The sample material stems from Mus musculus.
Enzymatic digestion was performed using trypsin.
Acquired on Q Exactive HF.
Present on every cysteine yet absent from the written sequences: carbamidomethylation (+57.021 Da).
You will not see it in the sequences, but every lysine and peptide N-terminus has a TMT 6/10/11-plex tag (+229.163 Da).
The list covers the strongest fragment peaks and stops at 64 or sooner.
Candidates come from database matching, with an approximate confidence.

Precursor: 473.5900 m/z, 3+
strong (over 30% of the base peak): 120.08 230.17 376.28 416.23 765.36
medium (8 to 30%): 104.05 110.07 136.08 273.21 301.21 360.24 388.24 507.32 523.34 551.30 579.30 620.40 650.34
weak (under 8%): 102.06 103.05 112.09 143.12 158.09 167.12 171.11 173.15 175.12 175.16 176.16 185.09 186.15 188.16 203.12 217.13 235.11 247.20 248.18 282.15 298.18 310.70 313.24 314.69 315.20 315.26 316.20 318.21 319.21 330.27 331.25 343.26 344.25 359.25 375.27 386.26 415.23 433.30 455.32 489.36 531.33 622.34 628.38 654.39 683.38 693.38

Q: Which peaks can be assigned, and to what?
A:
104.05 → Imm-M
120.08 → Imm-F
136.08 → Imm-Y
230.17 → tag ion
235.11 → int(YA)
273.21 → a1
301.21 → b1
359.25 → y1-NH3
376.28 → y1
388.24 → a2
416.23 → b2
507.32 → y2
551.30 → a3
579.30 → b3
622.34 → a4
650.34 → b4
654.39 → y3
765.36 → b5

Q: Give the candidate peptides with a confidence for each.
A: ADYADFMK, 0.90

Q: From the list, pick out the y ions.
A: y1, y2 and y3.

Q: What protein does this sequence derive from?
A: Nebulin (Neb, A0A571BF58), residues 1921 to 1928.

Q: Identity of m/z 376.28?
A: m/z 376.28 = y1; the last residue (K), charge 1+.

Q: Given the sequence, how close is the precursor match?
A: theoretical_mz=473.5845; error=+11.6 ppm.